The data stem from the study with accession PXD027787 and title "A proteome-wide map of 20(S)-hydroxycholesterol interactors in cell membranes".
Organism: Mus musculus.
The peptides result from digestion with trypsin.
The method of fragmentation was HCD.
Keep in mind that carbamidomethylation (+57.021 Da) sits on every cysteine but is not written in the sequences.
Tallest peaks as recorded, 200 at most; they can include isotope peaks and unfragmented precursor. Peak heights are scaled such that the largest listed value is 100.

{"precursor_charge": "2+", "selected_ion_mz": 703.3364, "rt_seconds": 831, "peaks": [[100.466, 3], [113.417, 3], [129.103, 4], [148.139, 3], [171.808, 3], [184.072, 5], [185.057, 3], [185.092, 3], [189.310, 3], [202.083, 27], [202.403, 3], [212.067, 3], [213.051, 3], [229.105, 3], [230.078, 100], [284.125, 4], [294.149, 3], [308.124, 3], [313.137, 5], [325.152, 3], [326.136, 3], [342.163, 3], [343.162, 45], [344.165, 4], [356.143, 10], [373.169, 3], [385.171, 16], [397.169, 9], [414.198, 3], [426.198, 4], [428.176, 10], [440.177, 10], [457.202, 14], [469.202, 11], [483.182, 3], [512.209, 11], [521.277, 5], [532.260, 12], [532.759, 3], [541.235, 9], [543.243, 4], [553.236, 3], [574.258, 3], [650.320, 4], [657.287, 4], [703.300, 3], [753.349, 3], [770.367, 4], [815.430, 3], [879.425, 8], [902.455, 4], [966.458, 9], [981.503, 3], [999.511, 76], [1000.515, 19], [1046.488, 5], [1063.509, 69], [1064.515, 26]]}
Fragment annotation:
- 129.103: y1-H2O
- 185.092: int PS
- 202.083: a2
- 212.067: b2-H2O
- 213.051: b2-NH3
- 230.078: b2
- 294.149: y2
- 325.152: b3-H2O
- 326.136: b3-NH3
- 343.162: b3
- 344.165: b3 isotope
- 414.198: int PSTQ
- 521.277: y4
- 532.260: y9++
- 532.759: y9++ isotope
- 543.243: int PSTQE
- 650.320: y5
- 657.287: int PSTQEN
- 815.430: y7-CH4SO
- 879.425: y7
- 902.455: y8-CH4SO
- 966.458: y8
- 999.511: y9-CH4SO
- 1000.515: y9-CH4SO isotope
- 1046.488: y9-NH3
- 1063.509: y9
- 1064.515: y9 isotope
Suggested sequence: NDIPSTQENLM(+15.99)K
Chance of being right: 0.99
Next best: -
Modifications: oxidation on M11; Calculated mass: 1404.6555 Da; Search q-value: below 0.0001; From protein: Transforming growth factor beta receptor type 3 (Tgfbr3, A0A0R4J097); Location: 320-331